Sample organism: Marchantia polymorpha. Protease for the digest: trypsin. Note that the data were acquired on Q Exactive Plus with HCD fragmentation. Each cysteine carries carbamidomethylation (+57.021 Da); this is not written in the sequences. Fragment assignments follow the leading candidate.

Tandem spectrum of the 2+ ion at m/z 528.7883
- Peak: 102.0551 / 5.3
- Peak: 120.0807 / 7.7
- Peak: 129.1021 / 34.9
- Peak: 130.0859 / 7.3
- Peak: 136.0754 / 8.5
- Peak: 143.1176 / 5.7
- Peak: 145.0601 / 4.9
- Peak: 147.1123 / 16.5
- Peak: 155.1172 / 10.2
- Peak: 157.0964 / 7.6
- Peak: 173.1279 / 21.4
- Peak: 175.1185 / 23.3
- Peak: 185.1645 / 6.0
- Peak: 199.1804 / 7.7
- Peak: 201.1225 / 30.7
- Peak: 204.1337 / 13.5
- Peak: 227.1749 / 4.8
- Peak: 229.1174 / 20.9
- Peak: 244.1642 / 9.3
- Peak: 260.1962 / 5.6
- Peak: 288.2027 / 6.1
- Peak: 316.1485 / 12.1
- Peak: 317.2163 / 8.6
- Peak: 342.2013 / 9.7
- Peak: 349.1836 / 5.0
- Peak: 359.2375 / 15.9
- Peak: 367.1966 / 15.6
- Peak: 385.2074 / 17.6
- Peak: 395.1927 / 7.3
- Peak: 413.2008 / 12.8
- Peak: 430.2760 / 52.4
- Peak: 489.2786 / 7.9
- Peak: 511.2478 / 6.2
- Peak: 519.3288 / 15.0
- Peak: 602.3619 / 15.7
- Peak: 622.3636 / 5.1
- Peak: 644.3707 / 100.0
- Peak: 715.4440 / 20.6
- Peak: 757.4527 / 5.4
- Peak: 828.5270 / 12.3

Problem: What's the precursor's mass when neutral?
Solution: From (m/z − 1.00728) × 2 we get 1055.562 Da.

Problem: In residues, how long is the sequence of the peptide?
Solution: Peptide length = 10 residues.

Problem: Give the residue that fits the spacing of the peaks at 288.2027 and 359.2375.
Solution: The match is alanine (A): gap 71.0348, residue mass 71.0371.

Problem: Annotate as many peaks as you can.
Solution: y1+ at 175.1185, y2+ at 288.2027, internal SID at 316.1485, y3+ at 359.2375, a4+ at 385.2074, b4-H2O+ at 395.1927, b4+ at 413.2008, y4+ at 430.2760, y6+ at 644.3707, y7+ at 757.4527

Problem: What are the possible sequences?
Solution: {"[-17.0265]-QTSIDVAALR": 0.99}

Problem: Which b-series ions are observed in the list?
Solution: b4.

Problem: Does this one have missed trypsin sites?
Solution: No site was missed.

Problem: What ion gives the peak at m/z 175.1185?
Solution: For m/z 175.1185, the assignment is y1+: the last residue (R), charge 1+.